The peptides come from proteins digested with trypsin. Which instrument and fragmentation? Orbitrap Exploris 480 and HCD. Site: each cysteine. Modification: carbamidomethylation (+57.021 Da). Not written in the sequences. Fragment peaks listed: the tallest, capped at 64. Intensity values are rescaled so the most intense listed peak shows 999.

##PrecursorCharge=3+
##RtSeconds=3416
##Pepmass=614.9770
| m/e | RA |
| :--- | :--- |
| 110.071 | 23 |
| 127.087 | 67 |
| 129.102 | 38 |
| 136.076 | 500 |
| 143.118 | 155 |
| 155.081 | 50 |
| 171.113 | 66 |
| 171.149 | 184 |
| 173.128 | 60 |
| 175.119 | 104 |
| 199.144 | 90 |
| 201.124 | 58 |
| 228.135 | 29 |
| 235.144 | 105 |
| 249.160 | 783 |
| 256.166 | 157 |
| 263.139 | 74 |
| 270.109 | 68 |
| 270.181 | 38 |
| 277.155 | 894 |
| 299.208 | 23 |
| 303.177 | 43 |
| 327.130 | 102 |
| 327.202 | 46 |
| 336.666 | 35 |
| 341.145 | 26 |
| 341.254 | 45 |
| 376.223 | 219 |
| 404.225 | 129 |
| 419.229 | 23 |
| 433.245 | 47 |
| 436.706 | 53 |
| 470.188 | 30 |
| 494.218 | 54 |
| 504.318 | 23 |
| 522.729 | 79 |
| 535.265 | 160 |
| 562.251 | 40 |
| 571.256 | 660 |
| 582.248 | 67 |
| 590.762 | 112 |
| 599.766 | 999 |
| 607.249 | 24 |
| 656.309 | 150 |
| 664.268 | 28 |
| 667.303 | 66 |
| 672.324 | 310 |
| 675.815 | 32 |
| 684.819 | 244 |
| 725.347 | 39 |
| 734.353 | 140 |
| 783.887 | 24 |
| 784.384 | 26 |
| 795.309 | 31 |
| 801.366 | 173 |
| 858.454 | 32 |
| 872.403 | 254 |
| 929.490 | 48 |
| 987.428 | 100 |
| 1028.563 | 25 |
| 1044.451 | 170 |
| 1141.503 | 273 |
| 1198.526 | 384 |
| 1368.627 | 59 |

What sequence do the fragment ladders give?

At charge 3+, a precursor m/z of 614.9770 gives a neutral mass of 1841.909 Da.

Starting from water plus a proton (19.018), the y series reads from the C-terminus:
y1 175.119: +156.101 = R
y2 303.177: +128.058 = Q
y3 404.225: +101.048 = T
y4 535.265: +131.040 = M
y5 672.324: +137.059 = H
y6 801.366: +129.042 = E
y7 872.403: +71.037 = A
y8 987.428: +115.025 = D
y9 1044.451: +57.023 = G
y10 1141.503: +97.052 = P
y11 1198.526: +57.023 = G
y13 1368.627: +170.101 = a gap that could be A + V, or G + L/I
MH+ minus the last y ion: 474.29 = a stretch of undetermined residues

b-ion series, N-terminus onward, starting at 1.007 (a proton):
b2 277.155: +276.148 = a gap that could be L/I + Y
b3 376.223: +99.068 = V

From b 376.223, y 1368.627 and the neutral mass: 99.07 = V

These singly charged ions give only part of the sequence: <gap 276.148>VV<gap 170.101>GPGDAEHMTQR.

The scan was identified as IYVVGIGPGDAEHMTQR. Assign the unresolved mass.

The gap of 276.148 is IY, calculated 276.147.
The gap of 170.101 is GI, calculated 170.106.
Its calculated mass is 1841.909 Da, and the precursor gives 1841.909.

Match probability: 99%
Fragment assignments: [(110.071, "Imm-H"), (127.087, "GP-CO internal"), (136.076, "Imm-Y"), (143.118, "GI-CO internal"), (155.081, "GP internal"), (171.113, "GI internal"), (171.149, "VV-CO internal"), (175.119, "y1"), (199.144, "VV internal"), (228.135, "GIG internal"), (235.144, "YV-CO internal"), (249.160, "a2"), (256.166, "VVG internal"), (263.139, "YV internal"), (270.109, "PGD internal"), (270.181, "VGI internal"), (277.155, "b2"), (303.177, "y2"), (327.130, "GPGD internal"), (327.202, "VGIG internal"), (336.666, "y5^2"), (341.145, "PGDA internal"), (376.223, "b3"), (404.225, "y3"), (419.229, "YVVG internal"), (436.706, "y7^2"), (470.188, "PGDAE internal"), (494.218, "y8^2"), (522.729, "y9^2"), (535.265, "y4"), (562.251, "y10-H2O^2"), (571.256, "y10^2"), (590.762, "y11-H2O^2"), (599.766, "y11^2"), (607.249, "PGDAEH internal"), (656.309, "y12^2"), (672.324, "y5"), (675.815, "y13-H2O^2"), (684.819, "y13^2"), (725.347, "y14-H2O^2"), (734.353, "y14^2"), (783.887, "y15^2"), (784.384, "y15^2 iso1"), (801.366, "y6"), (872.403, "y7"), (987.428, "y8"), (1044.451, "y9"), (1141.503, "y10"), (1198.526, "y11"), (1368.627, "y13")]